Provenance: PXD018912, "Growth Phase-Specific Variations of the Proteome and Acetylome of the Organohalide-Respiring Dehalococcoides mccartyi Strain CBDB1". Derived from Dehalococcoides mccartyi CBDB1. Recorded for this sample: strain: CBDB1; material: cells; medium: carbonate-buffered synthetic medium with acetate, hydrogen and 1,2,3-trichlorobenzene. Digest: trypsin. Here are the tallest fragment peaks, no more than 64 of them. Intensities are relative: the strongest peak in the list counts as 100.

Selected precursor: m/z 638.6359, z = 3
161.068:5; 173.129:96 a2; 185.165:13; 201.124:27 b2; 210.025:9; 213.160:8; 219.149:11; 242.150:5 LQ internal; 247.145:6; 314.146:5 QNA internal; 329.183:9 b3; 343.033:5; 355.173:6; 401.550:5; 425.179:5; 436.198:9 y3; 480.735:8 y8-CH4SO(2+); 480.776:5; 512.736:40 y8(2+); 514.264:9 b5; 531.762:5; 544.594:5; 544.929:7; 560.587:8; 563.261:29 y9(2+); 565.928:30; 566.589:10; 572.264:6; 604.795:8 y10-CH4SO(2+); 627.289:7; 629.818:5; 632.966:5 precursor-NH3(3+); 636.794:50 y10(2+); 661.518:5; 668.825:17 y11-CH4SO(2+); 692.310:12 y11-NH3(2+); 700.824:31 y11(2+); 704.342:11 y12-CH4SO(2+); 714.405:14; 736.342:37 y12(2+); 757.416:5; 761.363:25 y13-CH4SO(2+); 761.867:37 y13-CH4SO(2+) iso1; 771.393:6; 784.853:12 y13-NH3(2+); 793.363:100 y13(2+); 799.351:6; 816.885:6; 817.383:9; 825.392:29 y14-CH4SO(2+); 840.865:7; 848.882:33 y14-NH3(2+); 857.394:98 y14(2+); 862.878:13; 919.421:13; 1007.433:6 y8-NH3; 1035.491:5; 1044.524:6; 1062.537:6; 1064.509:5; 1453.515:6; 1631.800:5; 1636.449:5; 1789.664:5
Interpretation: SLQNAQFTPGRYDNM(ox)R (very high, 99%)
Modified residues: oxidation on M15 | Chemical formula: C80H124N26O27S | Calculated monoisotopic mass: 1912.8850 Da | Matched intensity: 72% | Cleavages seen: 8 of 15 | Protein: Hydrogenase, group 3, VhuG subunit (cbdbA596, A0A916KM36) | Residues: 205-220 | Species: Dehalococcoides mccartyi | Neutral mass: 1912.886 Da | Residues whose order the peaks leave open: S1-L2, P9-D13, N14-R16